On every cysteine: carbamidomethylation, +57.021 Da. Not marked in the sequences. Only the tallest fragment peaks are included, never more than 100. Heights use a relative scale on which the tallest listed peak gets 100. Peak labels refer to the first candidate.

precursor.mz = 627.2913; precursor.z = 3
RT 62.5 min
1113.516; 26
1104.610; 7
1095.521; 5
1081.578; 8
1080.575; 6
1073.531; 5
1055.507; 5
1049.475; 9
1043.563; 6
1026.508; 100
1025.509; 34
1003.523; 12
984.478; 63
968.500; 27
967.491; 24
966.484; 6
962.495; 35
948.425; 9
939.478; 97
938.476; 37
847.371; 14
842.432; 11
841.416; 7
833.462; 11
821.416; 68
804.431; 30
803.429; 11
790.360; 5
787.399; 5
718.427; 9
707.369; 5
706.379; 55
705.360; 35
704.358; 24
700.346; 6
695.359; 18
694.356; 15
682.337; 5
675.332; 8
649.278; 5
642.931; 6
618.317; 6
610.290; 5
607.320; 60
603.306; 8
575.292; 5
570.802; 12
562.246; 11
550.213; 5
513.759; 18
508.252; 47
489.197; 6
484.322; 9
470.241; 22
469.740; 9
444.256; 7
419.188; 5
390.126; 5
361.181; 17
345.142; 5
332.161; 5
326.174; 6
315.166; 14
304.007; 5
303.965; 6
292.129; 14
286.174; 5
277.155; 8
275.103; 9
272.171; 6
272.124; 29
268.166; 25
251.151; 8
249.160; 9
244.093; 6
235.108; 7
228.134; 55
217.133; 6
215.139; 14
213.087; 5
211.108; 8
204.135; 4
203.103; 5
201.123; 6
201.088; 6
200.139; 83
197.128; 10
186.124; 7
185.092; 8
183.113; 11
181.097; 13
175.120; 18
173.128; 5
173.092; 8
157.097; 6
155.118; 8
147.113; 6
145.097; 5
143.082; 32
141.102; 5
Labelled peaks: y1 at 147.11 | y2 at 204.14 | y5 at 562.25 | y6 at 675.33 | y7 at 790.36 | y8 at 847.37 | y9 at 948.43 | y10 at 1049.48 | b6 at 700.35 | y2-H2O at 186.12 | b3-H2O at 326.17 | b6-H2O at 682.34 | a2 at 215.14
Top hit: EITENLMTTGDLDQDGK
Est. probability: 0.90
Chemical formula: C76H126N20O33S; Calculated mass: 1878.8517 Da; Error: +0.2 ppm; Bonds covered: 9 of 16; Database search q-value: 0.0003; Protein match: Lymphocyte cytosolic protein 1 (LCP1, A0A3Q1LSN0); Location: 52-68; Taxon: Bos taurus; Measured neutral mass: 1878.852 Da; Order taken from the database: E1-L6, D13-D15
Probable co-eluting peptide: NISPFSYTAPR, charge 2, m/z 626.82; its peaks: y1 at 175.12 | b2 at 228.13 | y2 at 272.17 | b3 at 315.17 | y4 at 444.26 | y5 at 607.32 | y6 at 694.36 | y7 at 841.42 | y8 at 938.48 | y9 at 1025.51

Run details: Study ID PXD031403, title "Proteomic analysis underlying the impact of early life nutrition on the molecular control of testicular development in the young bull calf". Sample source (organism): Bos taurus. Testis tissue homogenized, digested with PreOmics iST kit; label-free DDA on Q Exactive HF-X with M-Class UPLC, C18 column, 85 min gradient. The sample: material: testes parenchyma. Peptides were generated by digestion with trypsin. Fragmentation was carried out by HCD.